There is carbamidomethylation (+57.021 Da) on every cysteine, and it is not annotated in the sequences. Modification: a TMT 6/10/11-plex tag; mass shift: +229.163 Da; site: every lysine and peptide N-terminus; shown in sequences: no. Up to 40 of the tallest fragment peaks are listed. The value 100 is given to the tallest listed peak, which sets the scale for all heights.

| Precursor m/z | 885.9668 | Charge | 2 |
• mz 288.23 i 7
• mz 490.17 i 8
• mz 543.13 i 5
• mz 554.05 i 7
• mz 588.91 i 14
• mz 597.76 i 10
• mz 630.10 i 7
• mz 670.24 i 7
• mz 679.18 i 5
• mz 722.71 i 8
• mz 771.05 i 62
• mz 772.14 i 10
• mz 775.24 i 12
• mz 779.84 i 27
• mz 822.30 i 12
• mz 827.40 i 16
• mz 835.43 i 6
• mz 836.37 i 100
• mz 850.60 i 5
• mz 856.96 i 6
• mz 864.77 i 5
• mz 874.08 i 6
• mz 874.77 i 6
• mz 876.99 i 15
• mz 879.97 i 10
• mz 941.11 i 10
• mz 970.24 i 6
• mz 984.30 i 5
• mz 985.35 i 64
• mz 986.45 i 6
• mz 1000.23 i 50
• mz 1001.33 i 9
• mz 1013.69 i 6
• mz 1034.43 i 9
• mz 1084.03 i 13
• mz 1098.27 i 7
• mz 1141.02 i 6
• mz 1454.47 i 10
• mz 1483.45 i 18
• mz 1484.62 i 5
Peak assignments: 630.10 is y5+, 772.14 is y7+, 1000.23 is y9+, 679.18 is y12++, 1454.47 is y13+, 543.13 is b3+, 771.05 is b5+, 1483.45 is b12+, 1098.27 is y10-NH3+, 670.24 is y12-H2O++, 876.99 is p-H2O++, 1001.33 is y9+ M+1, 1484.62 is b12+ M+1
Peptide call: SPELDPMAALNDIR
P(correct): 0.99
Modified residues: only the fixed ones; Precursor mass error: +0.3 ppm; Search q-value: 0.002; Protein match: N-chimaerin (Chn1, Q91V57); Residues: 429-442; Measured neutral mass: 1769.919 Da; Order not fixed by the main ion series: L4-D5, P6-M7, L10-D12, I13-R14

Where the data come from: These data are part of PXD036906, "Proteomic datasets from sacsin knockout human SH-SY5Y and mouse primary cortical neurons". Biological source: Mus musculus. The sample was digested using trypsin. Dissociation method: CID. MS2 resolution: low (0.5 m/z tolerance).